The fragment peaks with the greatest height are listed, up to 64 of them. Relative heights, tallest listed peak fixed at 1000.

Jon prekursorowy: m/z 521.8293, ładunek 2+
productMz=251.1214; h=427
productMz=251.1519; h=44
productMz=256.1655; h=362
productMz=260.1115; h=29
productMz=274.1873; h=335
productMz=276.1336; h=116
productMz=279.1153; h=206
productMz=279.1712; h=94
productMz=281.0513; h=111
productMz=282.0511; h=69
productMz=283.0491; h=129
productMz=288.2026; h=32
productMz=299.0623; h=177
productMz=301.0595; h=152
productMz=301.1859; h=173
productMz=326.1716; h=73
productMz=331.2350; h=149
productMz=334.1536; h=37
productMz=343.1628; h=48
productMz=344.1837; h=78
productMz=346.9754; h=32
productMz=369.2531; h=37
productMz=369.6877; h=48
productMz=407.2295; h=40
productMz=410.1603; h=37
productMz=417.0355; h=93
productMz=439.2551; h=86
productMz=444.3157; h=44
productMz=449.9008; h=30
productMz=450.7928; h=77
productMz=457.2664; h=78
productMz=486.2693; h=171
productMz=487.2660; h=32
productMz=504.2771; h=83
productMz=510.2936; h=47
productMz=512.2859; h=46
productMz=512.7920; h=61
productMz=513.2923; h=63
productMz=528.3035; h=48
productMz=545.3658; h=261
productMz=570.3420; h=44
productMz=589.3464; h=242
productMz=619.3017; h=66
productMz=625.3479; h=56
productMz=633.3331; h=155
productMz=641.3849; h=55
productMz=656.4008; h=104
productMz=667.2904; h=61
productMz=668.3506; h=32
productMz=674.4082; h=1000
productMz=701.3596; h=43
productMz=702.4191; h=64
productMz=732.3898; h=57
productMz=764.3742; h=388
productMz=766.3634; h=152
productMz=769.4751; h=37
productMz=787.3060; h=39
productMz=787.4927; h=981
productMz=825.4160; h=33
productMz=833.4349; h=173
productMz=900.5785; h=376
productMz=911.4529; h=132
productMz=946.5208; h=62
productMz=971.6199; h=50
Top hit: AALLETILAK 99%
Chemical formula: C48H87N11O14
Intensity explained: 43%
Bonds covered: 7 of 9
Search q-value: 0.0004
Taxon: Myxococcus xanthus
Precursor neutral mass: 1041.644 Da
Stretches of unproven order: L8-K10
Assigned peaks:
  674.41 y(6)
  787.49 y(7)
  900.58 y(8)
  256.17 b(3)
  545.37 y(5)
  331.24 y(3)
  656.40 y(6)-18
  344.18 int LET
  457.27 int LLET
  450.79 y(8)^2
  326.17 int LET-18
  971.62 y(9)
  444.32 y(4)
  369.25 b(4)
  769.48 y(7)-18

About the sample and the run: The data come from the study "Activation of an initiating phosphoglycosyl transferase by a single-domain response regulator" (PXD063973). The specimen is from Myxococcus xanthus DK 1622. Sample conditions: strain: DK1622 background; material: cells. Digestion protease: trypsin. Setup: Orbitrap Exploris 480, HCD.